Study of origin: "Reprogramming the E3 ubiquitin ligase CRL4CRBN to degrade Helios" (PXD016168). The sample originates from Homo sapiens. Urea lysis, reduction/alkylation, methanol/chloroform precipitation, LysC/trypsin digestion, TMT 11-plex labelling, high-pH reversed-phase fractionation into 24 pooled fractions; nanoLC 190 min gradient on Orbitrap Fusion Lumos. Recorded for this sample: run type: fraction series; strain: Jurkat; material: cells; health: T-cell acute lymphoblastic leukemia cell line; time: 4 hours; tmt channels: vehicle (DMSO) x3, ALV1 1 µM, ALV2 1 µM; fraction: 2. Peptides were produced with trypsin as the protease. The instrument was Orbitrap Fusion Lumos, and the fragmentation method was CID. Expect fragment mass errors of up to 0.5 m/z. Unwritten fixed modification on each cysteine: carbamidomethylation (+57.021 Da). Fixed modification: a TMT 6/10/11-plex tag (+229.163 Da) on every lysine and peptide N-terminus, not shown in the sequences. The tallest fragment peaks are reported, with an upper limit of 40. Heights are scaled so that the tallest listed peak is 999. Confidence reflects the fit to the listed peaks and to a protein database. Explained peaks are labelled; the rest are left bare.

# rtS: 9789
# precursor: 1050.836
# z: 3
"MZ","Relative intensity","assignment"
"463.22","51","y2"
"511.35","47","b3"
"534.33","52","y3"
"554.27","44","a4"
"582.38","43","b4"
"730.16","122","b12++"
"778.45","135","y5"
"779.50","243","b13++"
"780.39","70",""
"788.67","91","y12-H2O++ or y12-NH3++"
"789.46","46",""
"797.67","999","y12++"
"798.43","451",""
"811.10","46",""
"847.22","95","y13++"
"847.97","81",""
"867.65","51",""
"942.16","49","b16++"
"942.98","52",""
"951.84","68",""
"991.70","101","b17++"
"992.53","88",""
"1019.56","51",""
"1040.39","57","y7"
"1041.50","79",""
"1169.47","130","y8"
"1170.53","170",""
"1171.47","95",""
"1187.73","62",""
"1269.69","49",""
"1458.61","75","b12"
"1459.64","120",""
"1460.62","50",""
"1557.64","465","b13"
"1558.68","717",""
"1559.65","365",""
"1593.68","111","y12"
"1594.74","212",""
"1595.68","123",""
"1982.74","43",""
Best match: APLATGEDDDDEVPDLVEN[Deamidated]FDEASK
Reliability: 85%
Modified residues: deamidation on N19
Elemental formula: C129[13C]8H210N28[15N]2O54
Monoisotopic mass: 3149.4818 Da
Matched intensity: 49%
Bond coverage: 10 of 24
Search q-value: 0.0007
Organism: Homo sapiens
Order taken from the database: A1-L3, T5-E12, P14-L16, N19-F20, D21-E22, S24-K25